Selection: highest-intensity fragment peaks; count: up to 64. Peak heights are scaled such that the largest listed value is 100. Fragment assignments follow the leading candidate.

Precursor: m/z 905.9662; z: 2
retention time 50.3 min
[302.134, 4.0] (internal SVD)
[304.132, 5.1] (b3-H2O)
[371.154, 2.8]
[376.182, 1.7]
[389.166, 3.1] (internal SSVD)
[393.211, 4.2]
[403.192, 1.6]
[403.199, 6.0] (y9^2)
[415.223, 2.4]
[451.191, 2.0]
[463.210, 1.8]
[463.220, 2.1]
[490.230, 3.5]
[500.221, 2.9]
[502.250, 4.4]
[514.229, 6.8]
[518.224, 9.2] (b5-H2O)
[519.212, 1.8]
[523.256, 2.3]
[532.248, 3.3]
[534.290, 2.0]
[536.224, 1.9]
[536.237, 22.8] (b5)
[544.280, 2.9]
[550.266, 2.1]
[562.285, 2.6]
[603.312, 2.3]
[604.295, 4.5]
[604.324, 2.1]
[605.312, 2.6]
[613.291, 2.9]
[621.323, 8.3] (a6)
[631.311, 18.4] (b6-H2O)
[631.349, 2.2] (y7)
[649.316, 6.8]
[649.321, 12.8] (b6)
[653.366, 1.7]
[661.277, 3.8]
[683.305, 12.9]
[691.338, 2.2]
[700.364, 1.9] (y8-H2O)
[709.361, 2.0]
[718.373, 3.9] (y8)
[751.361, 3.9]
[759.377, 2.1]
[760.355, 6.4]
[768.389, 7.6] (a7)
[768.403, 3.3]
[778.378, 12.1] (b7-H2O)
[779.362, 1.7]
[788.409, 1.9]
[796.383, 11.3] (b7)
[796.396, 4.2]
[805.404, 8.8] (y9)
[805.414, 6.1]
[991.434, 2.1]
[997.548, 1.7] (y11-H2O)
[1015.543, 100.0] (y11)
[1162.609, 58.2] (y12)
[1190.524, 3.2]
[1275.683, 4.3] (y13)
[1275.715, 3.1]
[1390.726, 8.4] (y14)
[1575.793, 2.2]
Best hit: FSSVDIFPISSGEAGGIK (prob. 90%)
Formula: C82H127N19O27
Error: +1.6 ppm
Intensity explained: 69%
Backbone bonds with an ion: 7 of 17
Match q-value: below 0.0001
Residues whose order the peaks leave open: F1-V4, P8-I9, G12-K18

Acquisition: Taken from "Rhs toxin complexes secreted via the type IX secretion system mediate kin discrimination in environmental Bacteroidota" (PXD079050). The sample was prepared from Chryseobacterium nematophagum. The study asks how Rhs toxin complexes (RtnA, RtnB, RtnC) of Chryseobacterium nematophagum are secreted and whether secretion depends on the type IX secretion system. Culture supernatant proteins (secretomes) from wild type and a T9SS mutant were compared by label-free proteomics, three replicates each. The sample: material: culture supernatant (secreted proteins); genotype: wild type; time: overnight culture; extract: TCA precipitation. The proteins were cleaved with trypsin. Run on timsTOF HT.